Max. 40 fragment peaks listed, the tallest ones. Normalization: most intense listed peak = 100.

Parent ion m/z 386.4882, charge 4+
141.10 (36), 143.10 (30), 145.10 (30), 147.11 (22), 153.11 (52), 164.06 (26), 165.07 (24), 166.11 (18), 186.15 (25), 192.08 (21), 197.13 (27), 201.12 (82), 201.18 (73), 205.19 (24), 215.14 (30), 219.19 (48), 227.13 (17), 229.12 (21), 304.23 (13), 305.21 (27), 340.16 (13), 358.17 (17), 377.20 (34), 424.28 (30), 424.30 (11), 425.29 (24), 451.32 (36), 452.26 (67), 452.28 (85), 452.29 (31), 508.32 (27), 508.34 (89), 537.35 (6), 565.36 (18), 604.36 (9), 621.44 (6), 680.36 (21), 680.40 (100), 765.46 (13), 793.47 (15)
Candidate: [iTRAQ8plex]-FLDLEIGK[iTRAQ8plex] [99%]
Mods: an iTRAQ 8-plex tag on the N-terminus and an iTRAQ 8-plex tag on K8 | Error: -2.7 ppm | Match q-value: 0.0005 | Measured neutral mass: 1541.924 Da
Marked peaks: y1 = 451.32, y2 = 508.34, y3 = 621.44, b1 = 452.28, b2 = 565.36, b3 = 680.40, b4 = 793.47, y7-H2O^2 = 537.35, a1 = 424.28, tag ion = 305.21

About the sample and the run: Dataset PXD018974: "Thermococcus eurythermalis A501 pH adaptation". In terms of species, the sample is from Thermococcus eurythermalis. Recorded for this sample: strain: A501; material: cells; medium: Thermococcales rich medium; time: mid-exponential phase; mixed conditions: pH 4, pH 7 (control), pH 9; genome: CP008887-CP008888. Protease used: trypsin. Spectra from TripleTOF 5600.